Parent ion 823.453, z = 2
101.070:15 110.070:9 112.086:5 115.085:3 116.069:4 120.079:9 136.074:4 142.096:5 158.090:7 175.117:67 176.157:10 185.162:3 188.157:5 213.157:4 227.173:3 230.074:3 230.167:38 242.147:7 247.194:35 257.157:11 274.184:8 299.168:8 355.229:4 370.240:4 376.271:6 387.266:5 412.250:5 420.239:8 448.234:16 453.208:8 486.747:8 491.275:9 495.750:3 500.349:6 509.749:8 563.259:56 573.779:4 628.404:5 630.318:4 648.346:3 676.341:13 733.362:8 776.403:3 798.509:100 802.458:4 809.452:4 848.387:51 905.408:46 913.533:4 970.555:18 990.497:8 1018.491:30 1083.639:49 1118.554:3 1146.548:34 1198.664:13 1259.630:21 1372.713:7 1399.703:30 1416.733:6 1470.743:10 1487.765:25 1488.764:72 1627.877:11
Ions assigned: 175.117 y1, 274.184 y2, 387.266 y3, 500.349 y4, 628.404 y5, 798.509 y7, 913.533 y8, 970.555 y9, 1083.639 y10, 1198.664 y11, 448.234 b1, 563.259 b2, 676.341 b3, 733.362 b4, 848.387 b5, 905.408 b6, 1018.491 b7, 1146.548 b8, 1259.630 b9, 1372.713 b10, 158.090 y1-NH3, 257.157 y2-NH3, 370.240 y3-NH3, 420.239 a1, 648.346 a3, 990.497 a7, 1118.554 a8, 185.162 internal IV-CO, 213.157 internal IV, 227.173 internal LI, 230.074 internal GDG, 242.147 internal IQ, 299.168 internal GIQ, 355.229 internal IQL, 412.250 internal GIQL, 101.070 imm(Q), 112.086 imm(R-NH3), 230.167 cleaved tag
Proposed sequence: (tmt)-W(diox)DLGDGIQLIVR (90%)
Chemical formula: C71[13C]4H121N18[15N]O22; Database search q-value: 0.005; Protein match: Eukaryotic translation initiation factor 3 subunit D (v1g235689, A7SMR1); Taxon: Nematostella vectensis; Precursor neutral mass: 1644.891 Da; Order taken from the database: none

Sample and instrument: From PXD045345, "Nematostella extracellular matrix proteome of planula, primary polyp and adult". Taxon: Nematostella vectensis. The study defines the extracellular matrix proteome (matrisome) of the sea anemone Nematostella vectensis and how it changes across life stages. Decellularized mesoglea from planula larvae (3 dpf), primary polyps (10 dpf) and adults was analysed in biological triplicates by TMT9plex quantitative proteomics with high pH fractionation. The digestion used trypsin. Instrument = Q Exactive.